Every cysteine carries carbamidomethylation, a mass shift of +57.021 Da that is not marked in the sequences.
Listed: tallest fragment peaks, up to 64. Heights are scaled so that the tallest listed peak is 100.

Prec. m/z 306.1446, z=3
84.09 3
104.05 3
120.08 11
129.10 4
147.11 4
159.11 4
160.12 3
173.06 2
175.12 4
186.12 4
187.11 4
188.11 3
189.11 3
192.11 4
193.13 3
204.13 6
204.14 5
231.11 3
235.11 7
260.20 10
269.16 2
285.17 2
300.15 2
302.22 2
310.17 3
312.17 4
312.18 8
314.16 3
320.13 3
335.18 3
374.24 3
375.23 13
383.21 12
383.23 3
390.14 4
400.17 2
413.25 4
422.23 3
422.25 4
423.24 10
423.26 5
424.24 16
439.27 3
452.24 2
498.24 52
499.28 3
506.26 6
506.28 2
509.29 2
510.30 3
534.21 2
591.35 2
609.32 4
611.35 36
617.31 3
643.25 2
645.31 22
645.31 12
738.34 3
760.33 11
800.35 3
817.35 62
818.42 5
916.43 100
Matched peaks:
175.12,y1 +R
312.18,y2 +H
383.21,y3 +A
192.11,y3++
498.24,y4 +N(+0.98)
645.31,y5 +F
760.33,y6 +D
817.35,y7 +G
534.21,b5
800.35,y7-NH3
400.17,y7-H2O++
129.10,a2
300.15,parent-H2O+++
916.43,parent
120.08,immonium F
Best hit: VGDFN(+0.98)AHR
Confidence: 0.99
Other candidates: none
Chemical formula: C39H57N13O13 | Monoisotopic mass: 915.4199 Da | Explained intensity: 56% | Bond coverage: 7 of 7 | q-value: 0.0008 | Species: Helicobacter pylori | Order taken from the database: none

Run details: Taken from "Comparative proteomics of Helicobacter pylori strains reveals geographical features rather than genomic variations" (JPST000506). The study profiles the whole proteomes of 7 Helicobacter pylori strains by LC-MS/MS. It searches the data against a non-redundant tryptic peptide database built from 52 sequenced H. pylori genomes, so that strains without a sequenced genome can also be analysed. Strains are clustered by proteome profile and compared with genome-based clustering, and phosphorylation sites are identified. Bacterial cell lysates digested with trypsin, with phosphopeptide analysis; LC-MS/MS on Q Exactive and TripleTOF 5600 instruments. Sample details: organism: Helicobacter pylori. Digestion of the proteins employed trypsin.